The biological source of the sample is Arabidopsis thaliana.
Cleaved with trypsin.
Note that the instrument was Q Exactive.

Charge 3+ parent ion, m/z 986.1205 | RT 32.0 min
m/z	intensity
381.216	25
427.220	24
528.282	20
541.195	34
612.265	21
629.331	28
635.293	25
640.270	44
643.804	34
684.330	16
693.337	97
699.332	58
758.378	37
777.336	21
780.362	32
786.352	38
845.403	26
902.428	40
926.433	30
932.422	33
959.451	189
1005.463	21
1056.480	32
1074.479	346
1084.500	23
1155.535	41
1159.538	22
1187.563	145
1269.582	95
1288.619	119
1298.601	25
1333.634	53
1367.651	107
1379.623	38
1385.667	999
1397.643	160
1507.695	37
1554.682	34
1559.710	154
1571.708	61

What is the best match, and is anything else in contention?
TYM[+15.9949]EVKGTGTANQC[+71.0371]PTIDGGSETFSFK (0.90)

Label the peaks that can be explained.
{"381.216": "y3", "427.220": "internal-PTID", "528.282": "y4", "541.195": "b4", "629.331": "y5", "635.293": "b12^2+", "640.270": "b5", "684.330": "y13-H2O^2+", "693.337": "y13^2+", "699.332": "b13^2+", "758.378": "y6", "777.336": "b14-H2O^2+", "780.362": "y14^2+", "786.352": "b14^2+", "845.403": "y7", "902.428": "y8", "926.433": "b8", "959.451": "y9", "1056.480": "b20^2+", "1074.479": "y10", "1084.500": "b10", "1155.535": "b11", "1187.563": "y11", "1269.582": "b12", "1288.619": "y12", "1367.651": "y13-H2O", "1379.623": "b13-H2O", "1385.667": "y13", "1397.643": "b13", "1507.695": "b14-CH4SO", "1554.682": "b14-NH3", "1559.710": "y14", "1571.708": "b14"}

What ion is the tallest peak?
Assignment for m/z 1385.667: y13, i.e. the last 13 residues (PTIDGGSETFSFK), charge 1+.

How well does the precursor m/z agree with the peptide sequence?
The calculated m/z comes out at 986.1162, for an error of +4.4 ppm.

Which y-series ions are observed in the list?
y3, y4, y5, y6, y7, y8, y9, y10, y11, y12, y13 and y14.

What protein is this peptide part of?
Oxygen-evolving enhancer protein 1-1, chloroplastic (PSBO1, P23321), residues 101 to 127 (shared; other genes: 5).